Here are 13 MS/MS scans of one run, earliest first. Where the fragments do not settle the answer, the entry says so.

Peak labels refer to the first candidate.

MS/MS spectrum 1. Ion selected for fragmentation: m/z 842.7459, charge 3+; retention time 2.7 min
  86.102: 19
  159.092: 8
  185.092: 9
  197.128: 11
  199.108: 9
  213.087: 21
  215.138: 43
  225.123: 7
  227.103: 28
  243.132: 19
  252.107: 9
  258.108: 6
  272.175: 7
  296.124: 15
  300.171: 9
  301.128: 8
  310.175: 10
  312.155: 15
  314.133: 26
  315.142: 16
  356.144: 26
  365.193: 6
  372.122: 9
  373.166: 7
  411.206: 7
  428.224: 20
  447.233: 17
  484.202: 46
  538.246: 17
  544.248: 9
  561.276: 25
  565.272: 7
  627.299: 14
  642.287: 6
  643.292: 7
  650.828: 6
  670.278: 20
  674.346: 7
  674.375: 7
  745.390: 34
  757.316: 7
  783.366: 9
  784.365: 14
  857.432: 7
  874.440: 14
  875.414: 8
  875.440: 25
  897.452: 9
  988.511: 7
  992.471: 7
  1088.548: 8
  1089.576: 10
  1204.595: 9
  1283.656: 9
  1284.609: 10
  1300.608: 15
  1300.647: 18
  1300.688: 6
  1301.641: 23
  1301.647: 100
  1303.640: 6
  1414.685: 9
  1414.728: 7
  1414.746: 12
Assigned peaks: 310.175 [y2], 447.233 [y3], 561.276 [y4], 745.390 [y6], 874.440 [y7], 1300.647 [y11], 650.828 [y11++], 243.132 [b2], 544.248 [y4-NH3], 225.123 [b2-H2O], 312.155 [b3-H2O], 538.246 [b5-H2O], 215.138 [a2], 296.124 [internal SPE-H2O], 314.133 [internal SPE], 356.144 [internal PEE], 365.193 [internal INH], 484.202 [internal PEEQ], 627.299 [internal PDTIEA], 670.278 [internal PEEQW], 783.366 [internal PEEQWL], 159.092 [Imm-W], 784.365 [internal PEEQWL iso1], 875.440 [y7 iso1], 1301.641 [y11 iso1], 1301.647 [y11 iso1]
Proposed peptides: {"ELSPEEQWLLPDTIEAINHYK with an M+1 precursor": "80%"}

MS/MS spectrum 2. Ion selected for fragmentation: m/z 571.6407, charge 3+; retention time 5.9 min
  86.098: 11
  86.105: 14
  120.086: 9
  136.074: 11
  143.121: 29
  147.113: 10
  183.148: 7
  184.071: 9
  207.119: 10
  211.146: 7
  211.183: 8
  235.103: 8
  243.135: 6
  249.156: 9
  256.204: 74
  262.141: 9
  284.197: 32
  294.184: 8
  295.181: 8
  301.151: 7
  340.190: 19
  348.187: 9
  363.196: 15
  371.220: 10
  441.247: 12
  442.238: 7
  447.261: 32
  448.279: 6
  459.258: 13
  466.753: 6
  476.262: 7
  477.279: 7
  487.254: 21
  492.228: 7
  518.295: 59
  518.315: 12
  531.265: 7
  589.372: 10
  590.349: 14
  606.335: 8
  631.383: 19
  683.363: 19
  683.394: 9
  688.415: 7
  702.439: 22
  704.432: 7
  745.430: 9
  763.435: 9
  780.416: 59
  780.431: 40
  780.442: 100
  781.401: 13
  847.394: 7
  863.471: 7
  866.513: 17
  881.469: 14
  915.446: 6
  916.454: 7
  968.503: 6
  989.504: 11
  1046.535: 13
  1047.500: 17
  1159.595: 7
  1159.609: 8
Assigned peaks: 147.113 [y1], 294.184 [y2], 441.247 [y3], 683.363 [y5], 780.431 [y6], 881.469 [y7], 968.503 [y8], 284.197 [b2], 447.261 [b3], 518.295 [b4], 631.383 [b5], 688.415 [b6], 745.430 [b7], 863.471 [y7-H2O], 143.121 [a1], 256.204 [a2], 340.190 [internal PLE], 487.254 [internal PLEF], 86.098 [Imm-L/I], 136.074 [Imm-Y]
Proposed peptides: {"[+57.0215]-LLYAIGGSTPLEFFK": "75%"}

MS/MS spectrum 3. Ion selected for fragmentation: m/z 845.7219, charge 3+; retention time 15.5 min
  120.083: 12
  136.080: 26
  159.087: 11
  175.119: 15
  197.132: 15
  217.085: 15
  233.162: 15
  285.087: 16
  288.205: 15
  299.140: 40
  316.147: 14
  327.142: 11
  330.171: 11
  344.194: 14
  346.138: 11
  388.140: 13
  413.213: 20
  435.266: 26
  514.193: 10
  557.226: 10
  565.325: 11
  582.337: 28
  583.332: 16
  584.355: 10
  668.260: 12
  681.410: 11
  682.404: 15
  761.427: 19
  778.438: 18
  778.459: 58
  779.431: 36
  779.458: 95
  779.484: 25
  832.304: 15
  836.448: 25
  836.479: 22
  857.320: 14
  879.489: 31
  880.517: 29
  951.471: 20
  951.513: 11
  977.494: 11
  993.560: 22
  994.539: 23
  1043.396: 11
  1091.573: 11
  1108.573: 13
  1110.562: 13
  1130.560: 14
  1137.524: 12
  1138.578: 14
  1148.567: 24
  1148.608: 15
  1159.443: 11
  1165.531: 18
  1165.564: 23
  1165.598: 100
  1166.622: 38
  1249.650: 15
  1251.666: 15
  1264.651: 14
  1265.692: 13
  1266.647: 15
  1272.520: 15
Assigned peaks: 175.119 [y1], 288.205 [y2], 435.266 [y3], 582.337 [y4], 681.410 [y5], 778.459 [y6], 994.539 [y8], 1108.573 [y9], 1165.598 [y10], 1264.651 [y11], 557.226 [b4], 857.320 [b7], 1043.396 [b8], 761.427 [y6-NH3], 977.494 [y8-NH3], 1091.573 [y9-NH3], 1148.567 [y10-NH3], 668.260 [b5-H2O], 299.140 [a2], 344.194 [internal PVF], 120.083 [Imm-F]
Proposed peptides: {"YYTEEGNWDLVGNN[+0.9840]TPVFFIR": "70%", "YYTEEGNWDLVGN[+0.9840]NTPVFFIR": "25%"}
Too few site-determining ions to place the modification firmly.

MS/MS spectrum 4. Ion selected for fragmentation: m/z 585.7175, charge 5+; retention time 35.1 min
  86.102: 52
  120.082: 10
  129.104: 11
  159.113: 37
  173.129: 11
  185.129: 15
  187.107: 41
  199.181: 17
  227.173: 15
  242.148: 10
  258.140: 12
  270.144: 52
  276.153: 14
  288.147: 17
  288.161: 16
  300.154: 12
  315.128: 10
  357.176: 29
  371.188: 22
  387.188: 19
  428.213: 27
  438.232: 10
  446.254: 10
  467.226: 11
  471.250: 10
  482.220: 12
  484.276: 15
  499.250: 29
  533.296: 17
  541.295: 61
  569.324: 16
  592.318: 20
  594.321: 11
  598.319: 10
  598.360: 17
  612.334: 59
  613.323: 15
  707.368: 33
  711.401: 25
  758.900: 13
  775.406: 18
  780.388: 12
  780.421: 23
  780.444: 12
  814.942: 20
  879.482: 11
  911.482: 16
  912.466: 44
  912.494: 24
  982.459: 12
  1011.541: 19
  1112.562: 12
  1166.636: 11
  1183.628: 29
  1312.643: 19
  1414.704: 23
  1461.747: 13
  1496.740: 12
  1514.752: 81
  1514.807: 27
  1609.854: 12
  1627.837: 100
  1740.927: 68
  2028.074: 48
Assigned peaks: 276.153 [y2], 533.296 [y4], 775.406 [y6], 912.466 [y7], 1011.541 [y8], 1183.628 [y10], 592.318 [y10++], 1312.643 [y11], 438.232 [y11+++], 707.368 [y12++], 1514.752 [y13], 1627.837 [y14], 1740.927 [y15], 2028.074 [y18], 185.129 [b2], 541.295 [b5], 612.334 [b6], 711.401 [b7], 258.140 [y2-H2O], 387.188 [y3-H2O], 1496.740 [y13-H2O], 1609.854 [y14-H2O], 594.321 [b6-H2O], 780.421 [b8-H2O], 879.482 [b9-H2O], 1166.636 [b12-H2O], 159.113 [internal VS-CO], 187.107 [internal VS], 199.181 [internal LL-CO], 227.173 [internal LL], 242.148 [internal LQ], 315.128 [internal QN[+0.9840]A], 357.176 [internal LQN[+0.9840]], 428.213 [internal ALQN[+0.9840]], 467.226 [internal TVHE]
Proposed peptides: {"IALQN[+0.9840]AVSVSSLLLTTEATVHEIKEEK": "90%", "IALQ[+0.9840]NAVSVSSLLLTTEATVHEIKEEK": "10%"}
Too few site-determining ions to place the modification firmly.
Modified residues: deamidation on N5; Error: -8.3 ppm

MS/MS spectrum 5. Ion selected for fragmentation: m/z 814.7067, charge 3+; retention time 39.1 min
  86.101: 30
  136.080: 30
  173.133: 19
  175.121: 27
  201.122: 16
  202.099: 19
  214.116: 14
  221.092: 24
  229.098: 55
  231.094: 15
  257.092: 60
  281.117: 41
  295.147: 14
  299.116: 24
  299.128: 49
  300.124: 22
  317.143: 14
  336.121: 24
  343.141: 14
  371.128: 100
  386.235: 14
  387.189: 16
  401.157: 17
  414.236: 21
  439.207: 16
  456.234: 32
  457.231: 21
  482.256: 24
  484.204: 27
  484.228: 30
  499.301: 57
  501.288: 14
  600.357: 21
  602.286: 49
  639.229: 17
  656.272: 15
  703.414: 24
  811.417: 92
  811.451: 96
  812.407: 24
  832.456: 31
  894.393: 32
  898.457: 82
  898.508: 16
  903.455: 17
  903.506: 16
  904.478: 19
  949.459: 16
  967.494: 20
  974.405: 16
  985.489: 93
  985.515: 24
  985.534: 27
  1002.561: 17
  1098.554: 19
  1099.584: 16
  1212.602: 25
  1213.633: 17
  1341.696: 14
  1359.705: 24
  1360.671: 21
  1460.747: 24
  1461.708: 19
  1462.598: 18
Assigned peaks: 175.121 [y1], 499.301 [y4], 600.357 [y5], 811.451 [y7], 898.457 [y8], 985.515 [y9], 1359.705 [y12], 1460.747 [y13], 812.407 [y14++], 257.092 [b2], 484.228 [b4], 656.272 [b6], 967.494 [y9-H2O], 1341.696 [y12-H2O], 229.098 [a2], 343.141 [a3], 336.121 [internal GDY]
Proposed peptides: {"C[+39.9949]LNIGDYYTFNLSSPNTPNLR": "75%"}

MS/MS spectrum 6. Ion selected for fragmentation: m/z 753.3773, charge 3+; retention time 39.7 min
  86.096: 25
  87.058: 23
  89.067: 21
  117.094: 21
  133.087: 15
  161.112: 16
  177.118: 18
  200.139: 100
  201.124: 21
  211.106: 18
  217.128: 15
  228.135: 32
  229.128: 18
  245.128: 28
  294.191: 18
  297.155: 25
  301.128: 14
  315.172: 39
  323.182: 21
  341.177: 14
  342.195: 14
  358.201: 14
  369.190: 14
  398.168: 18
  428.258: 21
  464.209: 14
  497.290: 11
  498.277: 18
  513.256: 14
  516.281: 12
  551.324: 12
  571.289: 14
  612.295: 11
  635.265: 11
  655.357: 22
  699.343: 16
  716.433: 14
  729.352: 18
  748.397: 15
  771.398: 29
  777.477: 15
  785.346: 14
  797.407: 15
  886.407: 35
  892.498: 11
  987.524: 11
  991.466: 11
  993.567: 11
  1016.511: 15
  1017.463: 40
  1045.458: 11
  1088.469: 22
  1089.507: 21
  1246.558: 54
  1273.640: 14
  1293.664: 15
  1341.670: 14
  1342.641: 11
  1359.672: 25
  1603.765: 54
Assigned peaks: 571.289 [y4], 771.398 [y6], 1017.463 [y8], 1246.558 [y11], 1359.672 [y12], 1603.765 [y14], 228.135 [b2], 315.172 [b3], 428.258 [b4], 323.182 [y2-H2O], 1341.670 [y12-H2O], 1342.641 [y12-NH3], 211.106 [b2-NH3], 297.155 [b3-H2O], 200.139 [a2], 201.124 [internal IS], 245.128 [internal PF], 516.281 [internal PFISA], 86.096 [Imm-L/I]
Proposed peptides: {"NISLNIPFISAAMDTVTEH[+57.0215]K": "35%"}

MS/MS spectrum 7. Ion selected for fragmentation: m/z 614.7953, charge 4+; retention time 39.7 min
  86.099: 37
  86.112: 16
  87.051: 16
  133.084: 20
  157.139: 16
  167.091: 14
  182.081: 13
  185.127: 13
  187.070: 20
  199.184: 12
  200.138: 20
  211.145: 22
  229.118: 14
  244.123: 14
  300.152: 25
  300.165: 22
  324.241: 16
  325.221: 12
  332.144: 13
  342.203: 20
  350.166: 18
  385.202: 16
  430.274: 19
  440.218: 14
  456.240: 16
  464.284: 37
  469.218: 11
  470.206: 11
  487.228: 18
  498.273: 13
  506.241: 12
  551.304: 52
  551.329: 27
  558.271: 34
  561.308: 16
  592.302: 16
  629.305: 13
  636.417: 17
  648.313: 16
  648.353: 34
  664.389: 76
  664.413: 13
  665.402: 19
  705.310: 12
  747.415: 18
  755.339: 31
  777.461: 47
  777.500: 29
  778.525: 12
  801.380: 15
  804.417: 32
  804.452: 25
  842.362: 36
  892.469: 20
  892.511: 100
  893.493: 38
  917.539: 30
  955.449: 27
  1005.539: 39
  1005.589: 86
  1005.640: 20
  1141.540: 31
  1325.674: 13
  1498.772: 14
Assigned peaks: 755.339 [y5], 842.362 [y6], 955.449 [y7], 1141.540 [y9], 1325.674 [y11], 487.228 [b4], 558.271 [b5], 629.305 [b6], 332.144 [y2-H2O], 804.417 [y15-H2O++], 469.218 [b4-H2O], 470.206 [b4-NH3], 200.138 [a2], 86.099 [Imm-L/I]
Proposed peptides: {"QVVC[+57.0215]AASDGATAALSVISYLEHH[+57.0215]": "25%", "QVVC[+57.0215]AASDGATAALSVISYLEH[+57.0215]H": "15%"}
Too few site-determining ions to place the modification firmly.

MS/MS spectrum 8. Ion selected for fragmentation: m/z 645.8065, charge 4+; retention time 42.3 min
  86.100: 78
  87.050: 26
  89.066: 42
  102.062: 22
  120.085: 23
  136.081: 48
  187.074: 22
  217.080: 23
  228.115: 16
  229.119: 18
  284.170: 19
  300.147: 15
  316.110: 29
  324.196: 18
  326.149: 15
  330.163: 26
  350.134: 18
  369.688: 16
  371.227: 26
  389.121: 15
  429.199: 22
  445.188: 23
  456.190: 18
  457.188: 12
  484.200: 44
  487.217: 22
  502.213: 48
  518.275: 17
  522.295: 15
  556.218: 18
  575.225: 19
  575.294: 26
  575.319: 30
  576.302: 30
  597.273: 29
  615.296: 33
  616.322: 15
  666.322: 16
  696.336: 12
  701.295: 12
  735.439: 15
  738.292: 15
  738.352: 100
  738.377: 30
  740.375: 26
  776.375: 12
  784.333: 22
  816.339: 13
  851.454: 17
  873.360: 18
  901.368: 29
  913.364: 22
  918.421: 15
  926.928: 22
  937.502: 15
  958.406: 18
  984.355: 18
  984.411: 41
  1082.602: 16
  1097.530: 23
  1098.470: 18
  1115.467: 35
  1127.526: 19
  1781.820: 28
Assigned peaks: 518.275 [y4], 575.294 [y5], 738.377 [y6], 369.688 [y6++], 851.454 [y7], 1781.820 [y14], 926.928 [y15++], 1097.530 [y18++], 502.213 [b5], 615.296 [b6], 371.227 [y3-H2O], 918.421 [y15-NH3++], 484.200 [b5-H2O], 330.163 [internal TDL], 350.134 [internal YGE], 429.199 [internal AEVE]
Proposed peptides: {"LGDTDLIAEVEH[+57.0215]DYTIYGEELK": "20%", "LGDTDLIAE[+57.0215]VEHDYTIYGEELK": "5%", "LGDTDLIAEVE[+57.0215]HDYTIYGEELK": "5%", "LGDTDLIAEVEHD[+57.0215]YTIYGEELK": "5%"}
Too few site-determining ions to place the modification firmly.

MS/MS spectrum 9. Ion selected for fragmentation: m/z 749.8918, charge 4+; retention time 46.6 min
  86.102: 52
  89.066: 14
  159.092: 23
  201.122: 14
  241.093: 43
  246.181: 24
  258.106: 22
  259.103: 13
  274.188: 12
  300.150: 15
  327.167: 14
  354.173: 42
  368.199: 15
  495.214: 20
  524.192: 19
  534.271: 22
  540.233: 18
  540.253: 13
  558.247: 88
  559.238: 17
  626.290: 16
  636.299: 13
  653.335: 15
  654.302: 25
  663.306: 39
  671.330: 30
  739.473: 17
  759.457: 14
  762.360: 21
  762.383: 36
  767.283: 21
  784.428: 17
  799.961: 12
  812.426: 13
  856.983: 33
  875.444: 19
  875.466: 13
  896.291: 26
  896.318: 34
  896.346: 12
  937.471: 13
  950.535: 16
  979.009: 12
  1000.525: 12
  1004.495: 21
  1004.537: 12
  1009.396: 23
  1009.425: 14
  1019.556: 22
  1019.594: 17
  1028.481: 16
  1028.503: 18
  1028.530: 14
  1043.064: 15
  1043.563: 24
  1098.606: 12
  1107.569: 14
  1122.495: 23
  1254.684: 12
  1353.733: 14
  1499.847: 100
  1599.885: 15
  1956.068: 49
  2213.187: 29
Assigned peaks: 246.181 [y2], 759.457 [y7], 1019.594 [y9], 1499.847 [y13], 799.961 [y14++], 856.983 [y15++], 1956.068 [y17], 1043.064 [y18++], 2213.187 [y19], 259.103 [b3], 558.247 [b6], 671.330 [b7], 784.428 [b8], 241.093 [b3-H2O], 354.173 [b4-H2O], 540.233 [b6-H2O], 653.335 [b7-H2O], 201.122 [internal SI], 258.106 [internal QE], 159.092 [Imm-W], 1043.563 [y18++ iso1]
Proposed peptides: {"[+57.0215]-GGSIADIIQEGWNVPNRIPYASELLVK": "35%"}

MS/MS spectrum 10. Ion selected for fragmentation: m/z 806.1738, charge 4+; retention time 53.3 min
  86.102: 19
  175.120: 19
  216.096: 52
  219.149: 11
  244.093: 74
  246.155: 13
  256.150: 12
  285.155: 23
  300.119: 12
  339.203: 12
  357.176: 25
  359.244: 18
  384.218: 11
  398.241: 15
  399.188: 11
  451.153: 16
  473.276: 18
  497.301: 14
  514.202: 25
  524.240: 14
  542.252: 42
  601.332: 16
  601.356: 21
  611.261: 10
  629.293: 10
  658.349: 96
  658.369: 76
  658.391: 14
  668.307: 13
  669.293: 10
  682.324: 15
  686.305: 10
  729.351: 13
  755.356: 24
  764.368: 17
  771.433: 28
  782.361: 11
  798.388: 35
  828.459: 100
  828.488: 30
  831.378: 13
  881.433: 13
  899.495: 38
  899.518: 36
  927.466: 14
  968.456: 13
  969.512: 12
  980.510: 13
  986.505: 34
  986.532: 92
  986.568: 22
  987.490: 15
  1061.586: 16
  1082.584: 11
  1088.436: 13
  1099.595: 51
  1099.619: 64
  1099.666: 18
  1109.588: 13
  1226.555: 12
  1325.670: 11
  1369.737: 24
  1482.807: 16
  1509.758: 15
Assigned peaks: 175.120 [y1], 246.155 [y2], 359.244 [y3], 473.276 [y4], 601.332 [y5], 658.369 [y6], 771.433 [y7], 828.459 [y8], 899.495 [y9], 986.532 [y10], 1099.619 [y11], 1369.737 [y14], 1099.595 [y22++], 244.093 [b2], 357.176 [b3], 542.252 [b5], 629.293 [b6], 686.305 [b7], 1325.670 [b13], 764.368 [b15++], 969.512 [y10-NH3], 1082.584 [y11-NH3], 524.240 [b5-H2O], 668.307 [b7-H2O], 669.293 [b7-NH3], 782.361 [b8-NH3], 755.356 [b15-H2O++], 1109.588 [b22-H2O++], 216.096 [a2], 285.155 [internal LGN], 300.119 [internal PSD], 398.241 [internal ILGN], 399.188 [internal PSDV]
Proposed peptides: {"[+57.0215]-DALNASGLKPSDVDSVILGNVLSAGLGQNIAR": "70%"}

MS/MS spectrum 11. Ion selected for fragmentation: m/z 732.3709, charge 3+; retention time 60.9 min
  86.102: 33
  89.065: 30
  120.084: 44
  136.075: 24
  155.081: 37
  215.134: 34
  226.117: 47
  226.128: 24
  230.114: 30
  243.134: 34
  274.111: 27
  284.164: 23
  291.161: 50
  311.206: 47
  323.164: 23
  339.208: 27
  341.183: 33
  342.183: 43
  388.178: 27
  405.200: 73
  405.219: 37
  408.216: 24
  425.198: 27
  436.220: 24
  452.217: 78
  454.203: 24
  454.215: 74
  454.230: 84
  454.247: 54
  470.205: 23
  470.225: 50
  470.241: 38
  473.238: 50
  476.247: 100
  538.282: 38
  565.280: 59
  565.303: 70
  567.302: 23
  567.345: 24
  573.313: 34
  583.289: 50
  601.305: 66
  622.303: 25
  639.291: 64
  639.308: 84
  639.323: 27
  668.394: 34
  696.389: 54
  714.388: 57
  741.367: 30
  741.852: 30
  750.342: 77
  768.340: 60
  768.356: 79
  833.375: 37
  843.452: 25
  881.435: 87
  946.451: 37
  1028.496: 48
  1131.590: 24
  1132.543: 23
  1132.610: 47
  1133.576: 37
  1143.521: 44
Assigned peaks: none
Proposed peptides: unidentified

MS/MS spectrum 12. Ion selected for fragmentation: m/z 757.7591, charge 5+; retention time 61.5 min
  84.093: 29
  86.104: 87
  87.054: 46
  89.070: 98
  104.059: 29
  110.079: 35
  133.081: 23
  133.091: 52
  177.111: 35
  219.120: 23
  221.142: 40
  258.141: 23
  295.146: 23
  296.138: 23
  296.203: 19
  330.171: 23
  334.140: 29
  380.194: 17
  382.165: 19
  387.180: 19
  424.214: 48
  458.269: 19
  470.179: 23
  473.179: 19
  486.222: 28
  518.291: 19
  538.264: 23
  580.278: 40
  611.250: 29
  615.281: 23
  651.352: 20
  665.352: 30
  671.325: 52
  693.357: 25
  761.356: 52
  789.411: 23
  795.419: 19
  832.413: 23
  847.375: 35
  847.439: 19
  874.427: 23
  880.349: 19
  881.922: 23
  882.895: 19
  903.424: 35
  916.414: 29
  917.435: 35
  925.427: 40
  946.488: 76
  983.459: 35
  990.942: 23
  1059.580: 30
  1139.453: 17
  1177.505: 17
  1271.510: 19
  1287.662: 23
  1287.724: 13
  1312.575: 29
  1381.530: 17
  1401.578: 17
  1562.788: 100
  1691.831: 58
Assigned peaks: 761.356 [y7], 946.488 [y8], 1059.580 [y9], 1287.662 [y11], 1562.788 [y14], 1691.831 [y15], 580.278 [b6], 693.357 [b7], 1312.575 [b13], 881.922 [b17++], 925.427 [b18++], 990.942 [b19++], 258.141 [y2-H2O], 916.414 [b18-H2O++]
Proposed peptides: {"GVSAHQITTGEAC[+57.0215]HLEASMIEGAFDLLK[+57.0215]DEGALEK": "35%"}

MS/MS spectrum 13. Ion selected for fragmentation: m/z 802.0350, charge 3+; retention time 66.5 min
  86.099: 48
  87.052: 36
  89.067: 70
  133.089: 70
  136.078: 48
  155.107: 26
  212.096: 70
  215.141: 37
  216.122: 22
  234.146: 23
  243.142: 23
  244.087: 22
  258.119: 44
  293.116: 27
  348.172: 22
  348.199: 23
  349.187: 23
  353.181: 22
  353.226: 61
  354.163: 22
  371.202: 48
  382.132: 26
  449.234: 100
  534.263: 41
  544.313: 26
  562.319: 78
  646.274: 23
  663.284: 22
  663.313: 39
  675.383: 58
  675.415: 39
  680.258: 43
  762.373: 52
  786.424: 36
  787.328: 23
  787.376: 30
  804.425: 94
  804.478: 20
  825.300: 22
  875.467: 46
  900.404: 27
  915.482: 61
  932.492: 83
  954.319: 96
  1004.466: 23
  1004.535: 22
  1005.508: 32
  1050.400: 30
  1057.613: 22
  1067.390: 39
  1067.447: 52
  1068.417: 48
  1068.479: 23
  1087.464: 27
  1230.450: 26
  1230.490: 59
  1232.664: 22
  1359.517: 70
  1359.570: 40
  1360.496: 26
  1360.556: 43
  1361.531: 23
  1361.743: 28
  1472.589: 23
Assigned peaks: 234.146 [y2], 449.234 [y4], 562.319 [y5], 675.415 [y6], 932.492 [y8], 825.300 [b7], 1067.447 [b9], 1230.490 [b10], 1359.517 [b11], 680.258 [b11++], 1472.589 [b12], 544.313 [y5-H2O], 786.424 [y7-H2O], 915.482 [y8-NH3], 1050.400 [b9-NH3], 382.132 [internal DHE], 86.099 [Imm-L/I], 136.078 [Imm-Y]
Proposed peptides: {"N[+0.9840]DDNIDHEIYELQEILTNSK": "55%", "NDDN[+0.9840]IDHEIYELQEILTNSK": "35%"}
Too few site-determining ions to place the modification firmly.

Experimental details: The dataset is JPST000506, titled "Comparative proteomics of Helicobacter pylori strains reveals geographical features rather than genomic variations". The sample: organism: Helicobacter pylori. The digesting enzyme was trypsin.